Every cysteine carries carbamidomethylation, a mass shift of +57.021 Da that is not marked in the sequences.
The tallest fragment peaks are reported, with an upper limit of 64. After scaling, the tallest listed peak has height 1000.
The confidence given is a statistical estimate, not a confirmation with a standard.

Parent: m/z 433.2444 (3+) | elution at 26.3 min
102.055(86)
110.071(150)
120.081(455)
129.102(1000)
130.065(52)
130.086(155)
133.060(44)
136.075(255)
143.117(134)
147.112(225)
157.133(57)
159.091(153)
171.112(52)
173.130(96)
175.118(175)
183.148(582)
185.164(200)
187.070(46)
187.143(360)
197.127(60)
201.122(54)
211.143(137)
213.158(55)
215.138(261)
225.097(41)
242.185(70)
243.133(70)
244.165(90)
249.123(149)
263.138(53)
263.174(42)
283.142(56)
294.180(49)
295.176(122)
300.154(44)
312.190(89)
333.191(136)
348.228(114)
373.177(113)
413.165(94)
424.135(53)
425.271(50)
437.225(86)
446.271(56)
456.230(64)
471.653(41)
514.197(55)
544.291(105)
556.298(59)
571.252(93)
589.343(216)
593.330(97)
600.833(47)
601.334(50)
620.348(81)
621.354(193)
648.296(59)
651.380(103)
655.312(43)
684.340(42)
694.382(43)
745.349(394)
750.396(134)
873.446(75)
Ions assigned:
immonium E: 102.055
y1-H2O: 129.102
y1-NH3: 130.086
y1: 147.112
immonium W: 159.091
a2: 183.148
b2: 211.143
b3-H2O: 294.180
b3: 312.190
y2: 333.191
y6(2+): 373.177
internal PGEE: 413.165
b4: 425.271
y7(2+): 437.225
y9(2+): 544.291
y10(2+): 600.833
y10(2+) 13C: 601.334
y5: 648.296
y6: 745.349
y7: 873.446
ID: PITLKPGEEWK
ID confidence: very strong, 99%
Lower-ranked matches: none in contention
Mods: none
Chemical formula: C61H96N14O17
Calculated mass: 1296.7078 Da
Bond coverage: 8 of 10
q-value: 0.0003
Organism: Arabidopsis thaliana
Precursor neutral mass: 1296.711 Da

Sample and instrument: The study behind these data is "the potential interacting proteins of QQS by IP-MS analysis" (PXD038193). organism=Arabidopsis thaliana. Recorded for this sample: material: anthers; time: flower stage 12-15; genotype: wild type; extract: anti-FLAG immunoprecipitation. Protease for the digest: trypsin. These are HCD spectra acquired on LTQ.